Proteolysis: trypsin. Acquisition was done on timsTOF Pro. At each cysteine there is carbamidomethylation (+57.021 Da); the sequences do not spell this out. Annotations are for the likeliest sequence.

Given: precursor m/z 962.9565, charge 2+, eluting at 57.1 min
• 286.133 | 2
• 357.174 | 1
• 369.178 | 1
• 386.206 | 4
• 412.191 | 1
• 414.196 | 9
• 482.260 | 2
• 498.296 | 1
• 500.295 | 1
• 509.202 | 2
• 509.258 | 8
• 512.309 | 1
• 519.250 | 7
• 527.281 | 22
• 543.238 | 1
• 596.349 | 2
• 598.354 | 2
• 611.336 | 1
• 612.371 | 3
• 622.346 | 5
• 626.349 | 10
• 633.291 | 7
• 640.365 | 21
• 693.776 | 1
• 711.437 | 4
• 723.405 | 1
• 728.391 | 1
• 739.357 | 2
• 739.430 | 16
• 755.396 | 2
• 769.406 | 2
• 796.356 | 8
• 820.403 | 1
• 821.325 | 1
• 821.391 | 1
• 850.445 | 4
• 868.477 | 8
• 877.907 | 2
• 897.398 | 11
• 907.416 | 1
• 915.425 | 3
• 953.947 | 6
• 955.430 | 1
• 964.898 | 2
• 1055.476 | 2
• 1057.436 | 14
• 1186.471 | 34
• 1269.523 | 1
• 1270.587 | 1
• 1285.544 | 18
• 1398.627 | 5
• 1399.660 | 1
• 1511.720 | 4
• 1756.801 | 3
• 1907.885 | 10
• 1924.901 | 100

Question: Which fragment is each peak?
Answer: 519.250 y4; 633.291 y5 +N; 796.356 y6 +Y; 897.398 y7 +T; 1057.436 y8 +C; 1186.471 y9 +E; 1285.544 y10 +V; 1398.627 y11 +L; 1511.720 y12 +L; 877.907 y14 2+ +DQ; 414.196 b4; 527.281 b5 +L; 640.365 b6 +L; 739.430 b7 +V; 868.477 b8 +E; 622.346 b6-H2O; 612.371 a6; 711.437 a7; 953.947 prec-H2O 2+; 1924.901 prec; 357.174 int. DQL

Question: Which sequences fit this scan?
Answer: LGDQLLVECTYNTENR
How sure: 99%
Other possibilities: none

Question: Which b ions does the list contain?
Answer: b4, b5, b6, b7 and b8.

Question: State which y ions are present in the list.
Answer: y4, y5, y6, y7, y8, y9, y10, y11, y12 and y14.